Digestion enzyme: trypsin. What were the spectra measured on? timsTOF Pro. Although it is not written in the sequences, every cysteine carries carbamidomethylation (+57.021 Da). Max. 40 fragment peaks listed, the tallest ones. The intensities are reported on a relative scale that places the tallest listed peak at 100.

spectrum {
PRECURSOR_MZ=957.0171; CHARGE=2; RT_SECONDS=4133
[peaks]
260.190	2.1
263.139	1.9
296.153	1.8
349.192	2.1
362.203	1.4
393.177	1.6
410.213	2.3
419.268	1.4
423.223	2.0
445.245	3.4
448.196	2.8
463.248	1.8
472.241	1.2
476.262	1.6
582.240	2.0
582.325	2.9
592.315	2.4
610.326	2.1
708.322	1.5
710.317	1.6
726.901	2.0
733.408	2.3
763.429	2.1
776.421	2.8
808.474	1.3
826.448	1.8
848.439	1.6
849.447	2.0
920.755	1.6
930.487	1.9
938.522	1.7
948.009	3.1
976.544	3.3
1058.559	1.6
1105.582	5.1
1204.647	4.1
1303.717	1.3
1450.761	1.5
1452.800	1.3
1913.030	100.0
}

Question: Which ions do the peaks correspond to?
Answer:
ion	m/z
y4	476.262
y7 +GSL	733.408
y8 +D	848.439
y9 +K	976.544
y10 +E	1105.582
y11 +V	1204.647
y12 +V	1303.717
y13 +F	1450.761
y14(2+) +T	776.421
b2 +VY	263.139
b3 +V	362.203
b4 +T	463.248
b5 +F	610.326
b7 +VV	808.474
b4-18	445.245
b5-18	592.315
p-18(2+)	948.009
p	1913.030
VEKD internal	472.241

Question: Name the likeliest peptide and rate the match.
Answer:
#1 VYVTFVVEKDGSLTDIK: 99%

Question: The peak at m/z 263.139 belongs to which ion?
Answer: Ion b2 is the peak at m/z 263.139: the first 2 residues (VY), charge 1+.